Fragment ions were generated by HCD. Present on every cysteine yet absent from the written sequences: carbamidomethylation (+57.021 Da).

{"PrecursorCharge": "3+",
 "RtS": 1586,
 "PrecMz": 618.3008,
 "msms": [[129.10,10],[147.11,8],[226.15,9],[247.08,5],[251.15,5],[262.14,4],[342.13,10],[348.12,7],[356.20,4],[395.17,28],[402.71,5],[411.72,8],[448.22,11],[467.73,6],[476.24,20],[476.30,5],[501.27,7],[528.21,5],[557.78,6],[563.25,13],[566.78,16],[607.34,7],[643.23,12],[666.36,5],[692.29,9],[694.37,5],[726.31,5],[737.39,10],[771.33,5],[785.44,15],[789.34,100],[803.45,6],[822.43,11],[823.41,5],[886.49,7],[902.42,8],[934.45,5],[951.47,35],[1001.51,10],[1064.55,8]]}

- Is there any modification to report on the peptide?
  None.

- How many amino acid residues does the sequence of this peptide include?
  It contains 15 residues.

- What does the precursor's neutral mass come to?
  1851.881 Da, the result of (m/z minus 1.00728) times 3.

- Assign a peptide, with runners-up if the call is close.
    KPHLMSQELPEDWDK [almost certain]

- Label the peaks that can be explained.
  [(129.10, "y1-H2O"), (147.11, "y1"), (226.15, "b2"), (251.15, "internal HL"), (262.14, "y2"), (342.13, "internal PED"), (395.17, "y6++"), (402.71, "b7-H2O++"), (411.72, "b7++"), (448.22, "y3"), (467.73, "b8-NH3++"), (476.24, "b8++"), (476.30, "b4"), (528.21, "internal PEDW"), (563.25, "y4"), (607.34, "b5"), (643.23, "internal PEDWD"), (692.29, "y5"), (694.37, "b6"), (771.33, "y6-H2O"), (789.34, "y6"), (822.43, "b7"), (902.42, "y7"), (934.45, "b8-NH3"), (951.47, "b8"), (1064.55, "b9")]

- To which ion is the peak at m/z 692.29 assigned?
  What appears at m/z 692.29 is y5, namely the last 5 residues (EDWDK), charge 1+.

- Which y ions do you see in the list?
  y1, y2, y3, y4, y5, y6 and y7.

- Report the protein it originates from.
  Protein disulfide-isomerase (P4HB, P07237), residues 352 to 366.